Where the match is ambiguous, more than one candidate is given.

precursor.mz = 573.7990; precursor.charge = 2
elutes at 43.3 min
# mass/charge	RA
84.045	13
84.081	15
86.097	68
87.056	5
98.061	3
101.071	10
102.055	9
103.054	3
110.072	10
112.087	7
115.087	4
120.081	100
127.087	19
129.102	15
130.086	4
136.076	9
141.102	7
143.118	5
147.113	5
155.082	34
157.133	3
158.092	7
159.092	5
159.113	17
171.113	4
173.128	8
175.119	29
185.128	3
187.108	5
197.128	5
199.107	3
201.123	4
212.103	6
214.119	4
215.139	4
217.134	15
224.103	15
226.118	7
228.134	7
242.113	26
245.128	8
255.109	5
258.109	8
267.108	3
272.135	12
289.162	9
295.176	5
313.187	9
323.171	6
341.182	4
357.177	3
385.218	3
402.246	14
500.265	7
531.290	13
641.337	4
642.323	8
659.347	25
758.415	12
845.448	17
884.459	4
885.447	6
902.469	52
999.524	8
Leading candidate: FPGSVQEINR 99%
Modifications: none
Elemental formula: C50H79N15O16
Precursor error: +0.5 ppm
Matched peaks:
mz,ion
175.119,y1
289.162,y2
402.246,y3
531.290,y4
659.347,y5
758.415,y6
845.448,y7
902.469,y8
999.524,y9
500.265,y9++
245.128,b2
158.092,y1-NH3
272.135,y2-NH3
385.218,y3-NH3
641.337,y5-H2O
642.323,y5-NH3
884.459,y8-H2O
885.447,y8-NH3
217.134,a2
127.087,internal PG-CO
155.082,internal PG
159.113,internal SV-CO
187.108,internal SV
224.103,internal PGS-H2O
228.134,internal VQ
242.113,internal PGS
258.109,internal QE
341.182,internal PGSV
357.177,internal VQE
84.045,immonium E-H2O
86.097,immonium L/I
87.056,immonium N
101.071,immonium Q
102.055,immonium E
112.087,immonium R-NH3
120.081,immonium F

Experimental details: The proteins had been digested by trypsin. Fragmentation by HCD.